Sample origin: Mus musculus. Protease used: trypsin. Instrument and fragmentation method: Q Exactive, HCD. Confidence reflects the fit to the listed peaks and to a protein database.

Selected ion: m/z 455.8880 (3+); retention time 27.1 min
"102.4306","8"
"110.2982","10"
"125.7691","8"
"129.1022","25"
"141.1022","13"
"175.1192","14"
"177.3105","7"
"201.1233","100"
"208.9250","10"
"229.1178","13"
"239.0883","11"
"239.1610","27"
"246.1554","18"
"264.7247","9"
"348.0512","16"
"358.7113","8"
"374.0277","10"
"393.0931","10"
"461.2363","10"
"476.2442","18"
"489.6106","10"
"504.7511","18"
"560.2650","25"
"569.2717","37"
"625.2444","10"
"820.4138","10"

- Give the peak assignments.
  175.12,y1
246.16,y2
476.24,y4
820.41,y7
461.24,y8++
504.75,y9++
569.27,y10++
229.12,b2
560.27,y10-H2O++
201.12,a2

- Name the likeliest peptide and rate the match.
  DLESTSEKTEAR (0.99)

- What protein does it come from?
  Nuclear receptor corepressor 1 (Ncor1, Q60974), residues 859 to 870.